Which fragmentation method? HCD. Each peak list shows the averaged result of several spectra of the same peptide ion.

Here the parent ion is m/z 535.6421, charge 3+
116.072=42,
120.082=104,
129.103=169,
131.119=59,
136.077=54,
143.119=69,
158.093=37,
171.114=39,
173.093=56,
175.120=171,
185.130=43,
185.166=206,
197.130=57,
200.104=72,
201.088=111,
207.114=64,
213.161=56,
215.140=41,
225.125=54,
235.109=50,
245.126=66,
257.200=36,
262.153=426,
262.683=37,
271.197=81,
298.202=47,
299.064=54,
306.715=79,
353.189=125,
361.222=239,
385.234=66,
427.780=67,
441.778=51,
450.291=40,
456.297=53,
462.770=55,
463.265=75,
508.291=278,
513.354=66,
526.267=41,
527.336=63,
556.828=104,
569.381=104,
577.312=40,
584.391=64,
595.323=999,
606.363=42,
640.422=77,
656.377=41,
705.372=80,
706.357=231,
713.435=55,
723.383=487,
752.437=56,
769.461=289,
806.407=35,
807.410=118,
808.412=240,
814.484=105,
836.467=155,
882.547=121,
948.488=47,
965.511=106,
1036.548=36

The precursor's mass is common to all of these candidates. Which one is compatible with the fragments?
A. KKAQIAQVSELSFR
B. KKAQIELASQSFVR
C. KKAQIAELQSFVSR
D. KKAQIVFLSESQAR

C, which is KKAQIAELQSFVSR. Matched b and y ions per candidate: 8 for A, 10 for B, 18 for C and 6 for D.

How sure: very high
Identified fragments:
m/z 120.082: immonium F
m/z 129.103: b2++
m/z 158.093: y1-NH3+
m/z 173.093: internal-AE-CO
m/z 175.120: y1+
m/z 185.130: internal-IA
m/z 200.104: internal-AQ
m/z 201.088: internal-AE
m/z 207.114: internal-SF-CO
m/z 235.109: internal-SF
m/z 245.126: y2-NH3+
m/z 257.200: b2+
m/z 262.153: y2+
m/z 353.189: y6-H2O++
m/z 361.222: y3+
m/z 385.234: b7++
m/z 441.778: b8++
m/z 456.297: b4+
m/z 508.291: y4+
m/z 569.381: b5+
m/z 577.312: y5-H2O+
m/z 595.323: y5+
m/z 640.422: b6+
m/z 705.372: y6-H2O+
m/z 706.357: y6-NH3+
m/z 723.383: y6+
m/z 752.437: b7-NH3+
m/z 769.461: b7+
m/z 836.467: y7+
m/z 882.547: b8+
m/z 948.488: y8-NH3+
m/z 965.511: y8+
m/z 1036.548: y9+